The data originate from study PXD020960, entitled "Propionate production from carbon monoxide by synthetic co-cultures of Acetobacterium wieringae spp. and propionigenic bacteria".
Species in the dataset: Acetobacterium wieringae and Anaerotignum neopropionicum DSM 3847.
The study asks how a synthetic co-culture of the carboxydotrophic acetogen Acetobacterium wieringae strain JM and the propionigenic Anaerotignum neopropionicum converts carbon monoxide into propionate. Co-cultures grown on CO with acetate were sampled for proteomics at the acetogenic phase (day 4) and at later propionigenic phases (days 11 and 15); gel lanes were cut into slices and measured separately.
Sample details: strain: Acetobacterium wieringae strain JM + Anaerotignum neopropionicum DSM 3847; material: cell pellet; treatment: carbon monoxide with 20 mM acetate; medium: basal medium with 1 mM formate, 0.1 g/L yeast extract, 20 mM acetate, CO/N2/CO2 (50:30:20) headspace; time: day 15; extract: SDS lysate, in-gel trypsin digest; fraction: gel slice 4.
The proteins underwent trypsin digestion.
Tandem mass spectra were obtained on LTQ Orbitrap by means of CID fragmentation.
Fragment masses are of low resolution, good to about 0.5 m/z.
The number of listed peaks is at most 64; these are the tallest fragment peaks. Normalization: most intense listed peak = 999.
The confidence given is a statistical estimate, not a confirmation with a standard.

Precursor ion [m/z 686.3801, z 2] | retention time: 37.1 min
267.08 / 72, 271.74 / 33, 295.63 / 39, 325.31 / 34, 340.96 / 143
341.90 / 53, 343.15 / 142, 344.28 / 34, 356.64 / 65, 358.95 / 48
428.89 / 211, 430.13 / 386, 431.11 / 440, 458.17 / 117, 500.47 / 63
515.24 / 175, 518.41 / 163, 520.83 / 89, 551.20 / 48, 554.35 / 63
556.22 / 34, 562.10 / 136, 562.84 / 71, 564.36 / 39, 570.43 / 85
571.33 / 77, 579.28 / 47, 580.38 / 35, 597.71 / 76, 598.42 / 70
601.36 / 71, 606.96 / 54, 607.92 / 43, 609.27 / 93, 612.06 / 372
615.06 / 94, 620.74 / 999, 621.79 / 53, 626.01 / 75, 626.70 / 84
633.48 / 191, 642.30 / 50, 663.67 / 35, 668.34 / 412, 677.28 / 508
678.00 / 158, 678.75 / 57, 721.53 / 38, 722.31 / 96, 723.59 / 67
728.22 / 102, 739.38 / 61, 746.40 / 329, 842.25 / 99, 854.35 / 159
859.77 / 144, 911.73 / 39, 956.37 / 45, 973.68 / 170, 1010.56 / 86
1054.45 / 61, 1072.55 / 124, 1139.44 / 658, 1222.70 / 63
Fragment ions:
- 518.41: y4
- 633.48: y5 +D
- 746.40: y6 +L
- 859.77: y7 +L
- 430.13: y7++
- 973.68: y8 +N
- 1072.55: y9 +V
- 601.36: y10++ +E
- 739.38: b7
- 854.35: b8 +D
- 1010.56: b9 +R
- 1139.44: b10 +E
- 570.43: b10++
- 620.74: b11++ +T
- 500.47: y4-H2O
- 609.27: b6-NH3
- 721.53: b7-H2O
- 722.31: b7-NH3
- 1222.70: b11-H2O
- 598.42: a6
- 677.28: precursor-H2O++
Candidate: VAEVNLLDRETL (prob. 0.99)
PTMs: none | Elemental formula: C59H102N16O21 | Calculated monoisotopic mass: 1370.7405 Da | Intensity explained: 52% | Protein match: ACT domain protein (ACWI_22440, A0A1F2PGF4) | Protein positions: 131-142 | Protein's organism: Acetobacterium wieringae | Precursor neutral mass: 1370.746 Da | Specificity: one end was not made by the enzyme | Order taken from the database: V1-A2